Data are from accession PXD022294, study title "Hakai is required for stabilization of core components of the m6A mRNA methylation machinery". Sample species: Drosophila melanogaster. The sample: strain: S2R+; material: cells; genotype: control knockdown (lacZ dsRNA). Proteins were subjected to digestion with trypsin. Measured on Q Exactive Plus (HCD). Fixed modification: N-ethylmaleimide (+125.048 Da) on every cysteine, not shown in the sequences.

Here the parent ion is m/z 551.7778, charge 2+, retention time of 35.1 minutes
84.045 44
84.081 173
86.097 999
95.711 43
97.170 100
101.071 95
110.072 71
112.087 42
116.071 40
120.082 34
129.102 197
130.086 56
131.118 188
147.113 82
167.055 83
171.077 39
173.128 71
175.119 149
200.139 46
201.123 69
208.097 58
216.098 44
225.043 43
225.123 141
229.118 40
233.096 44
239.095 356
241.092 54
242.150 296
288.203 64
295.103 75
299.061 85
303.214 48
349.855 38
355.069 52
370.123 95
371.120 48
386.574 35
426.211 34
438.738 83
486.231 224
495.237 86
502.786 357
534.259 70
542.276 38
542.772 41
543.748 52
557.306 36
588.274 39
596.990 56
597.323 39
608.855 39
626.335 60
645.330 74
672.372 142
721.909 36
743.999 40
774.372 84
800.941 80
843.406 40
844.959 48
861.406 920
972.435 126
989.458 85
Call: IQSENENLR
Estimated confidence: high, 99%
Also possible: n/a
Chemical formula: C44H75N15O18
Bonds covered: 6 of 8
Protein match: Conserved oligomeric Golgi complex subunit 3 (Cog3, Q961G1)
Position in protein: 7-15
Observed mass: 1101.541 Da
Order not shown by the fragments: N5-N7
Marked peaks:
imm. E-18: 84.045
imm. L/I: 86.097
imm. Q: 101.071
imm. R-17: 112.087
y1: 175.119
internal QS: 216.098
b2-17: 225.123
b2: 242.150
y2: 288.203
y8-18(2+): 486.231
y8(2+): 495.237
precursor-18(2+): 542.772
y5: 645.330
y6: 774.372
y7: 861.406
y8-17: 972.435
y8: 989.458